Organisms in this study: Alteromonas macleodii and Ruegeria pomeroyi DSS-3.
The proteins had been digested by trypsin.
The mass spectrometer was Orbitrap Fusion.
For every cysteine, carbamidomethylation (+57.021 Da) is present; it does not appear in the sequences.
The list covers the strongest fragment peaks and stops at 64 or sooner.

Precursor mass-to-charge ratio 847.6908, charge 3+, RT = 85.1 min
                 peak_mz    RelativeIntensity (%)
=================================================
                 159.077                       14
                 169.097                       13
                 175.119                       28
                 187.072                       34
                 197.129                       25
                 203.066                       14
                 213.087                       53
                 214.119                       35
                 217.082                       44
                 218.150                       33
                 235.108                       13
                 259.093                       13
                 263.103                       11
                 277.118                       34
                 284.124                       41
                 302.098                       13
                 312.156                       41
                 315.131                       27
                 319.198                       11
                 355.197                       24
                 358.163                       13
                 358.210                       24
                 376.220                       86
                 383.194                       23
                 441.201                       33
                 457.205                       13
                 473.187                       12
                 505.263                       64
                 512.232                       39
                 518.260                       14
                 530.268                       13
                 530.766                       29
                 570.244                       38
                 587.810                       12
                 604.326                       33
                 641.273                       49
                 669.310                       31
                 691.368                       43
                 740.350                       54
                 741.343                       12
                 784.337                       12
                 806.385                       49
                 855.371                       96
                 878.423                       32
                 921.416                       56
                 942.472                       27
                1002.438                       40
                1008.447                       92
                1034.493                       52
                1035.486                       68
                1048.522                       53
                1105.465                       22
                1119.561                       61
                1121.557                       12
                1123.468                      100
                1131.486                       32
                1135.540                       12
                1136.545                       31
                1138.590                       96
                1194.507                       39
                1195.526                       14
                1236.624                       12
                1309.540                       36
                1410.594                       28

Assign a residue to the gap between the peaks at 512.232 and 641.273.
Taking the difference yields 129.041, in agreement with glutamate (E), residue mass 129.043.

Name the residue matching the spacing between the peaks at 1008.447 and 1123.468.
The observed gap, 115.021, agrees with the residue mass of aspartate (D), 115.027.

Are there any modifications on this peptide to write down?
None to report.

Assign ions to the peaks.
218.150 [y2], 319.198 [y3], 376.220 [y4], 505.263 [y5], 604.326 [y6], 691.368 [y7], 806.385 [y8], 921.416 [y9], 1008.447 [y10], 1123.468 [y11], 1194.507 [y12], 1309.540 [y13], 1410.594 [y14], 169.097 [b2], 284.124 [b3], 383.194 [b4], 512.232 [b5], 641.273 [b6], 740.350 [b7], 855.371 [b8], 1002.438 [b9], 1131.486 [b10], 358.210 [y4-H2O], 1105.465 [y11-H2O], 355.197 [a4], 159.077 [internal GT], 187.072 [internal DA], 203.066 [internal DS], 213.087 [internal PD], 217.082 [internal TD], 235.108 [internal DF-CO], 259.093 [internal EE], 263.103 [internal DF], 277.118 [internal FE], 302.098 [internal DAD], 312.156 [internal PDV], 358.163 [internal VEE], 441.201 [internal PDVE], 473.187 [internal DVEE], 570.244 [internal PDVEE], 669.310 [internal PDVEEV]

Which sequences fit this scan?
APDVEEVDFETDADSDDSVEGTAK [0.99]

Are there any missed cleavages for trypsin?
There are none.

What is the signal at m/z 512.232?
Peak m/z 512.232 -> b5: the first 5 residues (APDVE), charge 1+.

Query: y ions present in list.
y2, y3, y4, y5, y6, y7, y8, y9, y10, y11, y12, y13 and y14.